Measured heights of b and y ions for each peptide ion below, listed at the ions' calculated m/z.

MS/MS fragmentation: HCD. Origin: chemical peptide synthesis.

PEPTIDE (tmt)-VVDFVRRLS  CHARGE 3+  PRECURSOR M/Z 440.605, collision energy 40
106.050:6 y(1)|315.706:3 y(5)^2|329.239:55 b(1)|375.235:7 y(3)
389.240:54 y(6)^2|428.307:26 b(2)|496.288:8 y(8)^2|531.336:3 y(4)
543.334:100 b(3)|690.402:12 b(4)

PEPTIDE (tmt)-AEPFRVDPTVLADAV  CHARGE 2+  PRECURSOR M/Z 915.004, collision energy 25
189.123:2 y(2)|301.207:4 b(1)|304.150:2 y(3)|430.250:16 b(2)
488.271:6 y(5)|522.787:45 b(7)^2|587.340:2 y(6)|621.838:2 b(9)^2
671.372:11 b(10)^2|674.371:1 b(4)|727.914:24 b(11)^2|763.432:28 b(12)^2
785.440:33 y(8)|820.946:100 b(13)^2|856.464:56 b(14)^2|929.541:1 b(6)
1044.568:43 b(7)|1242.668:2 b(9)|1341.736:4 b(10)|1399.758:5 y(13)
1454.820:1 b(11)|1528.801:2 y(14)

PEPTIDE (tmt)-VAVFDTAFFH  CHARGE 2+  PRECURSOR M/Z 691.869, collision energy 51
156.077:100 y(1)|303.145:7 y(2)|329.239:39 b(1)|400.276:60 b(2)
499.344:41 b(3)|646.413:9 b(4)|761.440:31 b(5)|862.487:4 b(6)

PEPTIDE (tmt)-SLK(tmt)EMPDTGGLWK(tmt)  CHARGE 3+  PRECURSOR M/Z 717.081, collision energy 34
376.276:29 y(1)|394.276:7 b(3)^2|458.797:57 b(4)^2|524.317:71 b(5)^2
562.355:29 y(2)|630.357:100 b(7)^2|680.881:14 b(8)^2|709.392:7 b(9)^2
732.461:7 y(4)|737.902:21 b(10)^2|789.482:14 y(5)|794.444:14 b(11)^2
890.530:36 y(6)|1102.609:21 y(8)

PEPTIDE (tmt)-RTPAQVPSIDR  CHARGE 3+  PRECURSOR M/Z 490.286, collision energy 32
175.119:90 y(1)|193.639:4 b(1)^2|244.163:8 b(2)^2|290.146:2 y(2)
294.161:37 y(5)^2|328.208:8 b(4)^2|343.695:2 y(6)^2|386.271:2 b(1)
392.237:59 b(5)^2|403.230:3 y(3)|441.772:37 b(6)^2|533.814:27 b(8)^2
587.315:100 y(5)|590.356:11 b(9)^2|647.869:94 b(10)^2|655.409:3 b(4)
686.383:13 y(6)|783.467:14 b(5)|814.442:5 y(7)|882.536:10 b(6)
885.479:1 y(8)|982.532:8 y(9)|1066.621:2 b(8)

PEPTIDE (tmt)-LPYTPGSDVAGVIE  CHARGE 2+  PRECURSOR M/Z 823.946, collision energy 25
148.060:7 y(1)|261.145:71 y(2)|343.254:21 b(1)|360.213:4 y(3)
417.234:7 y(4)|488.271:5 y(5)|603.370:24 b(3)|704.418:100 b(4)
801.471:2 b(5)|858.492:2 b(6)|943.473:7 y(10)|1044.521:5 y(11)
1060.551:21 b(8)|1159.620:16 b(9)|1230.657:15 b(10)|1287.678:27 b(11)
1304.637:2 y(13)|1386.747:24 b(12)

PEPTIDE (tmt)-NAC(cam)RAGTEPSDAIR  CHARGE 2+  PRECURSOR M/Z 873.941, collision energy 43
175.119:87 y(1)|288.203:6 y(2)|344.213:28 b(1)|359.240:100 y(3)
415.250:11 b(2)|545.269:10 b(8)^2|575.281:11 b(3)|593.795:3 b(9)^2
637.311:5 b(10)^2|658.352:45 y(6)|694.825:60 b(11)^2|730.344:12 b(12)^2
731.382:7 b(4)|786.885:3 b(13)^2|787.394:4 y(7)|945.464:6 y(9)
1016.501:8 y(10)|1089.531:10 b(8)|1388.643:17 b(11)